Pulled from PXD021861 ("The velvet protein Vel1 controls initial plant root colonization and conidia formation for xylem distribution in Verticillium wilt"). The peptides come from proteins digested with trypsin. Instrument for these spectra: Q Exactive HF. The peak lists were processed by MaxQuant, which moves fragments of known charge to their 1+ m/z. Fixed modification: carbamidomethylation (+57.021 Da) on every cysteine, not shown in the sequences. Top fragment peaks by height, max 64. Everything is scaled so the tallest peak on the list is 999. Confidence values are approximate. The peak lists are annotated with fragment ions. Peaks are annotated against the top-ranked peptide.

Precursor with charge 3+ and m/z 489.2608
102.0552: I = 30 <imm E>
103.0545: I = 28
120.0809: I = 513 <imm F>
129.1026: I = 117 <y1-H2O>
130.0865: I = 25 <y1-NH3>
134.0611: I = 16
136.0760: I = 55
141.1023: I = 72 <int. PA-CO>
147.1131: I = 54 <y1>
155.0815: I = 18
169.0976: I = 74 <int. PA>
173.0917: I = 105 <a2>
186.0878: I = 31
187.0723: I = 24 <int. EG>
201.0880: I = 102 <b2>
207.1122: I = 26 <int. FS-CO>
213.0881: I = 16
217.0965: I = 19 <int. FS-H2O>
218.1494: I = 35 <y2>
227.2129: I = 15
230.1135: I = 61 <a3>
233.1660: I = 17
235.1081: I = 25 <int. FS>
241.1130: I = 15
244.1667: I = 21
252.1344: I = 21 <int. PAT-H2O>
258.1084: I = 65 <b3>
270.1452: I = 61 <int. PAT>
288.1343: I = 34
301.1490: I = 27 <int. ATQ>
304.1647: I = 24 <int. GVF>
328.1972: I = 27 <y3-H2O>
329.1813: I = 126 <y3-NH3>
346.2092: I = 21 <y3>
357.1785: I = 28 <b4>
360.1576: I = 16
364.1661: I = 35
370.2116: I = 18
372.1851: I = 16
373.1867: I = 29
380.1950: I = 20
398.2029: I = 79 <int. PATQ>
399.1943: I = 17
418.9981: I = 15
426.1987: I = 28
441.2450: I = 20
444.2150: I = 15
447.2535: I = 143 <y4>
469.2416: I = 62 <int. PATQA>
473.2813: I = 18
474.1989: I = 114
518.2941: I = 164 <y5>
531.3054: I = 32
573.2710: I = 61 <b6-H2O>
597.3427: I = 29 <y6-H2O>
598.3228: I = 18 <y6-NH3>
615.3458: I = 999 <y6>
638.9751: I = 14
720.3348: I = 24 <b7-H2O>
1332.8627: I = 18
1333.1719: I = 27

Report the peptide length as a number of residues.
Residue count: 14.

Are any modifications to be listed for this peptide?
No reportable modification.

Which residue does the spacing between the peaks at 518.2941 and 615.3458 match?
The spacing comes out at 97.0517. That corresponds to proline (P), residue mass 97.0528.

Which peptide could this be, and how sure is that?
AEGVFSFLPATQAK 0.98

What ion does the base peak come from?
m/z 615.3458 is labelled y6, which refers to the last 6 residues (PATQAK), charge 1+.

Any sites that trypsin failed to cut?
It has none.